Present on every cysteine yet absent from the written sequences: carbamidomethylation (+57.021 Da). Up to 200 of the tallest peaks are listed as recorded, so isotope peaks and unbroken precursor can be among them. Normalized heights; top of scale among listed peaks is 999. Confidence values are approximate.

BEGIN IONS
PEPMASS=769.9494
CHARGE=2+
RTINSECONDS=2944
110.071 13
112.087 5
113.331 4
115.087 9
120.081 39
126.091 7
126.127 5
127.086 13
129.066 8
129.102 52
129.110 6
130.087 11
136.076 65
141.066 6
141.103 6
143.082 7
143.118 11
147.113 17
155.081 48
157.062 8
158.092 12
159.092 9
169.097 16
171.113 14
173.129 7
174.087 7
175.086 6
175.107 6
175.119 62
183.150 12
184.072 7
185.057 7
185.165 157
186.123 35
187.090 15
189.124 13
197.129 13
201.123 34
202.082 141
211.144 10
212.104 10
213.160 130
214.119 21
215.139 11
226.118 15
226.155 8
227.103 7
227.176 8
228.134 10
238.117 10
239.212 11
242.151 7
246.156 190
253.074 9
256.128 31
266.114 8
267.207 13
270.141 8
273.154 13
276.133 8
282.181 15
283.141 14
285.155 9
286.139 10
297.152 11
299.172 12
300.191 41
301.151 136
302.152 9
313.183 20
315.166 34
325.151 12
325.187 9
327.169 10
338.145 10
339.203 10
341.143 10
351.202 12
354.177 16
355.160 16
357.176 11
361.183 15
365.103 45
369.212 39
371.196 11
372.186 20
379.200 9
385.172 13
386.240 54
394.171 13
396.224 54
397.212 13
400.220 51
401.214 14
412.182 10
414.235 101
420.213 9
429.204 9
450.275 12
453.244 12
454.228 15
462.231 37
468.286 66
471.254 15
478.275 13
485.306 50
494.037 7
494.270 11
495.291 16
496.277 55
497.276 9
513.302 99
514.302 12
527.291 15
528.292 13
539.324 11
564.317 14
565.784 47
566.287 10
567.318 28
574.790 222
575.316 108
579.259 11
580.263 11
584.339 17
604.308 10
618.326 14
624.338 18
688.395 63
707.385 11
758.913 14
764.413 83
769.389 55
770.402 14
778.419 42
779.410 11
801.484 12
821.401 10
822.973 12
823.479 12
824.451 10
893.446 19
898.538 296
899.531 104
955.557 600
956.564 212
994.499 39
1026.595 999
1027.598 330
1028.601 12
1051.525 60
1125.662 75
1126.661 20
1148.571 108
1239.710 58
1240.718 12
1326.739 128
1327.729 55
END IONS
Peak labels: 112.087 (imm R-NH3), 127.086 (int GP-CO), 129.066 (int AG), 143.118 (int VA-CO), 155.081 (int GP), 158.092 (y1-NH3), 171.113 (int VA), 173.129 (int LS-CO), 174.087 (int SN-CO), 175.119 (y1), 183.150 (int PL-CO), 184.072 (int SN-H2O), 185.165 (a2), 186.123 (int NV-CO), 197.129 (int LT-H2O), 201.123 (int LS), 202.082 (int SN), 211.144 (int PL), 213.160 (b2), 214.119 (int NV), 215.139 (int LT), 226.118 (int AGP), 227.176 (int LL), 228.134 (int VAG), 246.156 (y2), 282.181 (b3-H2O), 283.141 (int SNV-H2O), 285.155 (int NVA), 300.191 (b3), 301.151 (int SNV), 302.152 (int SNV iso1), 315.166 (int LSN), 325.187 (int VAGP), 339.203 (int AGPL), 361.183 (y3), 372.186 (int SNVA), 386.240 (a4), 396.224 (b4-H2O), 397.212 (b4-NH3), 414.235 (b4), 462.231 (y4), 485.306 (a5), 495.291 (b5-H2O), 496.277 (b5-NH3), 497.276 (b5-NH3 iso1), 513.302 (b5), 514.302 (b5 iso1), 567.318 (b6-NH3), 575.316 (y5), 584.339 (b6), 624.338 (b7-NH3), 688.395 (y6), 801.484 (y7), 898.538 (y8), 955.557 (y9), 956.564 (y9 iso1), 1026.595 (y10), 1027.598 (y10 iso1), 1028.601 (y10 iso2), 1125.662 (y11), 1126.661 (y11 iso1), 1239.710 (y12), 1240.718 (y12 iso1), 1326.739 (y13)
Possible peptides: {"VLSNVAGPLLLTDAR": "almost certain"}
Mods: none
Calculated mass: 1537.8828 Da
Matched intensity: 70%
Bond coverage: 13 of 14
Organism: Homo sapiens
Order not fixed by the main ion series: V1-L2

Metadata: Sampled organism(s): Homo sapiens. Acquired with HCD fragmentation.